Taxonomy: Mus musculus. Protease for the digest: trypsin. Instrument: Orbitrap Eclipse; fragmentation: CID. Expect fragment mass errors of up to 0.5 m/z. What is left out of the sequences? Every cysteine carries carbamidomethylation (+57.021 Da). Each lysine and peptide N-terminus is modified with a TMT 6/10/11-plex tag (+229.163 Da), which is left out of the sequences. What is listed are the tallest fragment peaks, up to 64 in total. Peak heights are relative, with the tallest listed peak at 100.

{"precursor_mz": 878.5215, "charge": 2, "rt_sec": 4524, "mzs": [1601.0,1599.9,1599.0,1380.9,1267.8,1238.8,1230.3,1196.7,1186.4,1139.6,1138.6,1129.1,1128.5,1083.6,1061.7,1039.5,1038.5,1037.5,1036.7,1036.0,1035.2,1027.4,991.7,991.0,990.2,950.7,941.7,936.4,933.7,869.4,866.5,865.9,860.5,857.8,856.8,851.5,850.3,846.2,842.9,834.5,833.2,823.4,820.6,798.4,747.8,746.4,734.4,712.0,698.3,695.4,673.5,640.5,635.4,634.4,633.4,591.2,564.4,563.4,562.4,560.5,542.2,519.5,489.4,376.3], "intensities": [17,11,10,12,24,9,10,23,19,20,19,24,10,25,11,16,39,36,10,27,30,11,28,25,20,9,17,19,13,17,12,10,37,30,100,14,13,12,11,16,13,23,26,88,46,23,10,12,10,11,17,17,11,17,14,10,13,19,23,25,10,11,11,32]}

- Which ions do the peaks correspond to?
  y1 376.3 | y2 489.4 | y3 560.5 | y4 673.5 | b4 695.4 | y5 820.6 | b5 823.4 | prec-18^2 869.4 | y6 933.7 | b6 936.4 | y7 1061.7 | b7 1083.6 | b8 1196.7 | b9 1267.8 | b10 1380.9

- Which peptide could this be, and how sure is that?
  SYSQQLFLALK
Confidence: 99%

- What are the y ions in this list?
  y1, y2, y3, y4, y5, y6 and y7.